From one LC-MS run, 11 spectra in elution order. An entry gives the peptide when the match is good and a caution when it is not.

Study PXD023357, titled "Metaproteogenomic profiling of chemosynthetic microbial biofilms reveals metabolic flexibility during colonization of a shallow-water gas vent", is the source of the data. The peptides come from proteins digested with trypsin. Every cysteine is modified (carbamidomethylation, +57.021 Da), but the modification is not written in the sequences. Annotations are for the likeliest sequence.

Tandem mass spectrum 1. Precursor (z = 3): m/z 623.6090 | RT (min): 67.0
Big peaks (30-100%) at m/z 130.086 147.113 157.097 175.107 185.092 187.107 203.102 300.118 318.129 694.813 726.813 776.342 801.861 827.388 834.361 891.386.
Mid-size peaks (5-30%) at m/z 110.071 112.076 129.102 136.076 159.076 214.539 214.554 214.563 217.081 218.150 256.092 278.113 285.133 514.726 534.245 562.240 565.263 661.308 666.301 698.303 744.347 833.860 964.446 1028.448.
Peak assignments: 147.113 [y1]; 218.150 [y2]; 565.263 [y5]; 891.386 [y8]; 1028.448 [y9]; 514.726 [y9++]; 698.303 [y12++]; 726.813 [y13++]; 776.342 [y14++]; 833.860 [y15++]; 129.102 [y1-H2O]; 130.086 [y1-NH3]; 827.388 [y8-CH4SO]; 964.446 [y9-CH4SO]; 666.301 [y12-CH4SO++]; 694.813 [y13-CH4SO++]; 744.347 [y14-CH4SO++]; 801.861 [y15-CH4SO++]; 278.113 [int GGY]; 110.071 [Imm-H]; 136.076 [Imm-Y]; 834.361 [y15++ iso1]
Proposed sequence: AQDVGGYFHPNDEM[Oxidation]AAK at M+3
ID confidence: 65%
Alternative assignments: AQ[Deamidated]DVGGYFHPNDEM[Oxidation]AAK at M+2 (25%)
Precursor neutral mass: 1867.805 Da (M+3 peak)

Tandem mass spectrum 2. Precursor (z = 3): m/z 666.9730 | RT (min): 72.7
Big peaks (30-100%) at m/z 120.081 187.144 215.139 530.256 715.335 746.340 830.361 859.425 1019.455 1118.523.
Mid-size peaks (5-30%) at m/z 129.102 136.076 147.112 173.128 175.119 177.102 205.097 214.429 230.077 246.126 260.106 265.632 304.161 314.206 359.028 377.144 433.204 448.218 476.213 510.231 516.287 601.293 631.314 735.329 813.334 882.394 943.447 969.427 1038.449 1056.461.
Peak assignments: -
Proposed sequence: unidentified
Precursor neutral mass: 1997.897 Da

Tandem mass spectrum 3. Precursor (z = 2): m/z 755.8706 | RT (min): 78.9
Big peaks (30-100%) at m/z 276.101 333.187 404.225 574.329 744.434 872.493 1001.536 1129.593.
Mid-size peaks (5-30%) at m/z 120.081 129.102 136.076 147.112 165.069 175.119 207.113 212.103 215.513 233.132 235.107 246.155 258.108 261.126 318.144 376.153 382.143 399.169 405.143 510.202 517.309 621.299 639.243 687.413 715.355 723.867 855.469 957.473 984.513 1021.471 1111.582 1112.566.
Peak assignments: -
Proposed sequence: no reliable match
Precursor neutral mass: 1509.727 Da

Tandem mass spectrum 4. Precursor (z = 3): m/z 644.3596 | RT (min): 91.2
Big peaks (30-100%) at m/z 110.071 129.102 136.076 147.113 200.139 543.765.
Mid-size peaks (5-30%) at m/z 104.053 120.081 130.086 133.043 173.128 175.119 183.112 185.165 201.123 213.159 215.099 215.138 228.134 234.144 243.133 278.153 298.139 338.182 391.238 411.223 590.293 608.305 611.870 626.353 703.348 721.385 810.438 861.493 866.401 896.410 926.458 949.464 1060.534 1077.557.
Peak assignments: 147.113 [y1]; 183.112 [y3++]; 703.348 [y15++]; 200.139 [b2]; 129.102 [y1-H2O]; 130.086 [y1-NH3]; 201.123 [y2-NH3]; 721.385 [y7-H2O]; 228.134 [int GVA]; 104.053 [Imm-M]; 110.071 [Imm-H]; 120.081 [Imm-F]
Proposed sequence: AKLVIMGGGVAGHTTATFAK at M+1
ID confidence: 60%
Precursor neutral mass: 1930.057 Da (M+1 peak)

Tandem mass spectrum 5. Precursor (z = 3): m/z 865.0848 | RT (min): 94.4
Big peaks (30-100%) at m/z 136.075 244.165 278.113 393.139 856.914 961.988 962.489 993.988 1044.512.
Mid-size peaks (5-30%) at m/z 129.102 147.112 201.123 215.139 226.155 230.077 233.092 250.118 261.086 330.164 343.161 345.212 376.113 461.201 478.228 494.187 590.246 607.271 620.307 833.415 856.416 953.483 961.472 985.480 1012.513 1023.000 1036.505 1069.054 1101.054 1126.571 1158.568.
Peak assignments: 147.112 [y1]; 244.165 [y2]; 345.212 [y3]; 620.307 [y5]; 1044.512 [y18++]; 1101.054 [y19++]; 1158.568 [y20++]; 278.113 [b2]; 393.139 [b3]; 129.102 [y1-H2O]; 226.155 [y2-H2O]; 1012.513 [y18-CH4SO++]; 1069.054 [y19-CH4SO++]; 1126.571 [y20-CH4SO++]; 261.086 [b2-NH3]; 376.113 [b3-NH3]; 250.118 [a2]; 230.077 [int ND]; 343.161 [int NDI]; 136.075 [Imm-Y]
Proposed sequence: YNDIVPALR[Methyl]EECGVQNTM[Oxidation]QTPK
ID confidence: 10%
Alternative assignments: YNDIVPALRE[Methyl]ECGVQNTM[Oxidation]QTPK (10%); YNDIVPALREE[Methyl]CGVQNTM[Oxidation]QTPK (10%)
Precursor neutral mass: 2592.233 Da

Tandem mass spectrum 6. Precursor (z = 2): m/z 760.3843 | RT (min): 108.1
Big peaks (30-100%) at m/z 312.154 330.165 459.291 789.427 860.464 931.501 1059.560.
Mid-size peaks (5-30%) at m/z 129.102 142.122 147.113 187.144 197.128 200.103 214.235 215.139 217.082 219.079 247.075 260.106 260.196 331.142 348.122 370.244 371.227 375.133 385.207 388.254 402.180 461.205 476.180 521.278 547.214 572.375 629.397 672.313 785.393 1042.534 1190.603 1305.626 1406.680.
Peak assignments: -
Proposed sequence: unidentified
Precursor neutral mass: 1518.754 Da

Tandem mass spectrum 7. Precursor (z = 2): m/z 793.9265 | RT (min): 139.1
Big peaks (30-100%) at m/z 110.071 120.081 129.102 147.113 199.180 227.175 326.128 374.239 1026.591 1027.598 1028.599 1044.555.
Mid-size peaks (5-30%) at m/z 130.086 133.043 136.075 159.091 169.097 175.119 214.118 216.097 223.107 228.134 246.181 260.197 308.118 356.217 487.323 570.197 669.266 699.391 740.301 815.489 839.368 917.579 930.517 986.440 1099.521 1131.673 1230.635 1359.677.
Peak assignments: 147.113 [y1]; 260.197 [y2]; 374.239 [y3]; 487.323 [y4]; 917.579 [y8]; 1131.673 [y10]; 699.391 [y12++]; 326.128 [b3]; 570.197 [b5]; 669.266 [b6]; 740.301 [b7]; 839.368 [b8]; 986.440 [b9]; 1099.521 [b10]; 129.102 [y1-H2O]; 130.086 [y1-NH3]; 308.118 [b3-H2O]; 199.180 [int II-CO]; 227.175 [int II]; 228.134 [int IN]; 110.071 [Imm-H]; 120.081 [Imm-F]
Proposed sequence: GMHEDVAVFIINLK at M+1
ID confidence: 99%
Chemical formula: C72H116N18O20S; Monoisotopic mass: 1584.8334 Da; Precursor neutral mass: 1585.838 Da (M+1 peak)

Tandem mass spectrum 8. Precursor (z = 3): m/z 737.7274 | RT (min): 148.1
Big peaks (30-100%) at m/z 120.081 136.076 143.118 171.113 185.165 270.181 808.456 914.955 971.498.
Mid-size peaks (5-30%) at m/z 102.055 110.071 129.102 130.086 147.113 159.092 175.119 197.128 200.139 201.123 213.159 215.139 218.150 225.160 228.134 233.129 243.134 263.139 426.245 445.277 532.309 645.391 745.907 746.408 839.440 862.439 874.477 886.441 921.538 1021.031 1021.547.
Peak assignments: 147.113 [y1]; 218.150 [y2]; 445.277 [y4]; 532.309 [y5]; 645.391 [y6]; 808.456 [y7]; 921.538 [y8]; 886.441 [y17++]; 914.955 [y18++]; 971.498 [y19++]; 1021.031 [y20++]; 171.113 [b2]; 270.181 [b3]; 129.102 [y1-H2O]; 130.086 [y1-NH3]; 200.139 [y2-H2O]; 201.123 [y2-NH3]; 143.118 [a2]; 185.165 [int VI-CO]; 213.159 [int VI]; 228.134 [int NI]; 102.055 [Imm-E]; 136.076 [Imm-Y]
Proposed sequence: VAVIGGGNTAVEEALYLSNIAK with a sodium ion in place of a proton (+21.982 Da) (unlocalised)
ID confidence: 90%
Precursor neutral mass: 2210.160 Da

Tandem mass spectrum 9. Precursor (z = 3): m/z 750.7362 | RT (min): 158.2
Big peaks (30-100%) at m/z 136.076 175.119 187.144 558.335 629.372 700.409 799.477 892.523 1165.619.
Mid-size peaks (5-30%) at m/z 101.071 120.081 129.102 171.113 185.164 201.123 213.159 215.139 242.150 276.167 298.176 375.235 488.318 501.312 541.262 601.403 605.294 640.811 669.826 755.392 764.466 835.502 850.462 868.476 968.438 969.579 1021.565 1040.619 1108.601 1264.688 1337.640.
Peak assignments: 175.119 [y1]; 501.312 [y4]; 558.335 [y5]; 629.372 [y6]; 700.409 [y7]; 799.477 [y8]; 969.579 [y10]; 1040.619 [y11]; 201.123 [b2]; 968.438 [b9]; 1337.640 [b13]; 171.113 [int GL]; 185.164 [int LV-CO]; 213.159 [int LV]; 242.150 [int LQ]; 101.071 [Imm-Q]; 136.076 [Imm-Y]
Proposed sequence: ISGYM[Oxidation]LESALQAGLVAAGVNIR at M+1
ID confidence: 99%
Chemical formula: C98H165N27O31S; Monoisotopic mass: 2248.1886 Da; Precursor neutral mass: 2249.187 Da (M+1 peak)

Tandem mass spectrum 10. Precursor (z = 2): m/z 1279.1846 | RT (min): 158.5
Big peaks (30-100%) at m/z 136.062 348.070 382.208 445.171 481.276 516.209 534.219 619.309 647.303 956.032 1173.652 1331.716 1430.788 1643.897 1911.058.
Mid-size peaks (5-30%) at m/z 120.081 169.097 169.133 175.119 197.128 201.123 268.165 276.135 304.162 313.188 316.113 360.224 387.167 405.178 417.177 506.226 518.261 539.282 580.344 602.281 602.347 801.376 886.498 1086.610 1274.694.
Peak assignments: 360.224 [y4]; 602.347 [y6]; 886.498 [y9]; 1086.610 [y11]; 1173.652 [y12]; 1274.694 [y13]; 1331.716 [y14]; 1430.788 [y15]; 1643.897 [y17]; 1911.058 [y20]; 956.032 [y20++]; 316.113 [b3]; 534.219 [b5]; 647.303 [b6]; 201.123 [y2-NH3]; 445.171 [b4-H2O]; 516.209 [b5-H2O]; 506.226 [a5]; 619.309 [a6]; 169.097 [int PA]; 268.165 [int PAV]; 276.135 [int GFA]; 313.188 [int VNV]; 382.208 [int PAVN]; 405.178 [int EGFA]; 481.276 [int PAVNV]; 580.344 [int PAVNVV]; 120.081 [Imm-F]
Proposed sequence: EEGFAIPAVNVVGTSSINAVLEAAAK
ID confidence: 90%
Chemical formula: C113H185N29O38; Monoisotopic mass: 2556.3435 Da; Precursor mass error: +4.3 ppm; Precursor neutral mass: 2556.355 Da

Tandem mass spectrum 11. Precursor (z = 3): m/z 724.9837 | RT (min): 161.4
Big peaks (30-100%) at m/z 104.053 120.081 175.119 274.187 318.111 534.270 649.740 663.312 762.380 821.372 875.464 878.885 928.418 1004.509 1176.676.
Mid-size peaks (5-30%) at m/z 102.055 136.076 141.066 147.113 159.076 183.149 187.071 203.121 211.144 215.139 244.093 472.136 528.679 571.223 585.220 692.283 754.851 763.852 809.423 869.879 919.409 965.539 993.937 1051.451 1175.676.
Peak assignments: 175.119 [y1]; 274.187 [y2]; 534.270 [y4]; 663.312 [y5]; 762.380 [y6]; 875.464 [y7]; 1004.509 [y8]; 763.852 [y12++]; 821.372 [y13++]; 878.885 [y14++]; 928.418 [y15++]; 993.937 [y16++]; 1051.451 [y17++]; 187.071 [b2]; 318.111 [b3]; 754.851 [y12-H2O++]; 869.879 [y14-H2O++]; 919.409 [y15-H2O++]; 159.076 [a2]; 102.055 [Imm-E]; 104.053 [Imm-M]
Proposed sequence: ADMVDDEELLELVEMEVR + a calcium ion in place of two protons (+37.947 Da) (site open)
ID confidence: 90%
Precursor neutral mass: 2171.929 Da